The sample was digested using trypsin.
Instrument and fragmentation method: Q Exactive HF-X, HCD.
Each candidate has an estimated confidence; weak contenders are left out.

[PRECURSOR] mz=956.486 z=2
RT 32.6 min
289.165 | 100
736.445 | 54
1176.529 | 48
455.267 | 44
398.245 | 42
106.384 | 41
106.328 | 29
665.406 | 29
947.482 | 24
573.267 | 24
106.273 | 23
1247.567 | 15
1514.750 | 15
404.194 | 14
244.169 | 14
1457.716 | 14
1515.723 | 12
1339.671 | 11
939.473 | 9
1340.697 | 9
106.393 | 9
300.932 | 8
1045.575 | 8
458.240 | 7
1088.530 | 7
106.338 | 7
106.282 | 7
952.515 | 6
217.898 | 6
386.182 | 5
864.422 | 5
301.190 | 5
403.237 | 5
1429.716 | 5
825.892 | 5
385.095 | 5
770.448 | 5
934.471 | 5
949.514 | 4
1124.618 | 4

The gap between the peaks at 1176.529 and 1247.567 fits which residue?
The difference is 71.038, which corresponds to alanine (A), residue mass 71.037.

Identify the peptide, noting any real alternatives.
SVRDDSQATTDAPLGPGPK
Posterior probability: 99%

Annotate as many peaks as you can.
[(736.45, "y8"), (1176.53, "b11"), (455.27, "y5"), (398.25, "y4"), (665.41, "y7"), (947.48, "precursor-H2O^2+"), (573.27, "b5"), (1247.57, "b12"), (244.17, "y2"), (1457.72, "b14"), (458.24, "b4"), (952.52, "y10"), (301.19, "y3"), (1429.72, "a14"), (825.89, "b17-H2O^2+"), (1124.62, "y12")]

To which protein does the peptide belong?
Acetylornithine deacetylase/Succinyl-diaminopimelate desuccinylase and related deacylases (C122C_1924, A0ABM9V0J4, Leuconostoc gasicomitatum), residues 28 to 46; it is shared, with other genes numbering 1.

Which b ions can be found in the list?
b4, b5, b11, b12 and b14.